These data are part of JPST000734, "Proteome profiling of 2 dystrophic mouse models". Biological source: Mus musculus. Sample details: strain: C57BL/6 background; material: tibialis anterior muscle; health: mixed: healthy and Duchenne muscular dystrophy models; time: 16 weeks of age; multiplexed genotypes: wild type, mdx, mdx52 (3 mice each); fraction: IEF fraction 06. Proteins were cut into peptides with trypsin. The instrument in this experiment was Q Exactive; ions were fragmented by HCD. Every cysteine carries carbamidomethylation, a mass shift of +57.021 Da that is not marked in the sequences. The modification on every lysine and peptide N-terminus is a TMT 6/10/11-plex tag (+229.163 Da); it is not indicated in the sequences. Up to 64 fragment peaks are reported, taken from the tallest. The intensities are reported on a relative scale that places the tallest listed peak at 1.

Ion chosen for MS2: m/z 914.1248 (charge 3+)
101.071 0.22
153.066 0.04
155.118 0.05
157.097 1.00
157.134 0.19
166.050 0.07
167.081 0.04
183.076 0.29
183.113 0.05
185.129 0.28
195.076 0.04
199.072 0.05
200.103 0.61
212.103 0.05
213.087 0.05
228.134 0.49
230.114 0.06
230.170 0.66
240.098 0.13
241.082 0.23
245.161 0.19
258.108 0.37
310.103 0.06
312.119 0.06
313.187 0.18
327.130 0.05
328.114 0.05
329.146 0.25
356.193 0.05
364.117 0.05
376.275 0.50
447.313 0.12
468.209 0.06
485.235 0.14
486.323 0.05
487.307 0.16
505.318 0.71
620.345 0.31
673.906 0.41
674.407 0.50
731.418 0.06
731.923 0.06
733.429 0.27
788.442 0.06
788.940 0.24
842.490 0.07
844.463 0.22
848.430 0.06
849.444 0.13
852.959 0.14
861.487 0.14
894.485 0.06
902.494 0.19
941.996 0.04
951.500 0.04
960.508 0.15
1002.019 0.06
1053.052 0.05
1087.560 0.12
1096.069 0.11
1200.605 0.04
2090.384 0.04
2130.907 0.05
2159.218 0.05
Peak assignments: y1 +K 376.28, y2 +E 505.32, y3 +D 620.35, y4 +L 733.43, y5 +Q 861.49, y7++ +KQ 673.91, y8++ +D 731.42, y9++ +N 788.44, y10++ +E 852.96, y11++ +V 902.49, y2-H2O 487.31, y5-NH3 844.46, y12-NH3++ 951.50, int. TM[Oxidation]D 364.12, int. QQLD 485.24, Q immonium 101.07, cleaved tag 230.17, y7++ isotope 674.41, y8++ isotope 731.92
Likeliest peptide: QESTM[Oxidation]DVENDKQQLDEK
Posterior probability: 0.90
Mods: oxidation on M5
Molecular formula: C105[13C]12H193N26[15N]3O43S
Monoisotopic mass: 2739.3841 Da
Intensity explained: 43%
Protein: Myosin-1 (Myh1, Q5SX40)
Residues: 1070-1086
Termini: one end was not made by the enzyme
Stretches of unproven order: Q1-D6, K11-Q12